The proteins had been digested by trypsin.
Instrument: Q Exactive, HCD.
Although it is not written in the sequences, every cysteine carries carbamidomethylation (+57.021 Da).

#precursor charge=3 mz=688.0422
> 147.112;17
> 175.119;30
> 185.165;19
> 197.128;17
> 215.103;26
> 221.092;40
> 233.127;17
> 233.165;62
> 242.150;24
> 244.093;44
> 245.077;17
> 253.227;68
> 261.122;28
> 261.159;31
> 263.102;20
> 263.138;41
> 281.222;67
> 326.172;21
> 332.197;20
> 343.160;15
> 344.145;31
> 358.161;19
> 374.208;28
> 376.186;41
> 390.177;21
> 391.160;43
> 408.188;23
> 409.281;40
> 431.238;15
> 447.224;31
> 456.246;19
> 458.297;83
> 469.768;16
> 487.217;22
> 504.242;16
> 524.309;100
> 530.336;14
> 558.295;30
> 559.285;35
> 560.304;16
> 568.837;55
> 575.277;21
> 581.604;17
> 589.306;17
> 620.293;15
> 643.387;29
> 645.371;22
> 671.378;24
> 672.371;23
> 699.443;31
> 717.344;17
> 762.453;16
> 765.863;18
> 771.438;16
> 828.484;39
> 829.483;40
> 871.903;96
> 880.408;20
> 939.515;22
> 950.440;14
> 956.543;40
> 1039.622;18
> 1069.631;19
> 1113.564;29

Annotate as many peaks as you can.
147.112 is y1, 458.297 is y4, 699.443 is y6, 828.484 is y7, 956.543 is y8, 1069.631 is y9, 215.103 is b2, 344.145 is b3, 620.293 is b5, 717.344 is b6, 880.408 is b7, 939.515 is y8-NH3, 469.768 is y8-H2O^2+, 829.483 is y7 isotope

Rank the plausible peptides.
VN(+0.98)EIYPYLLQELQPTLK (95%)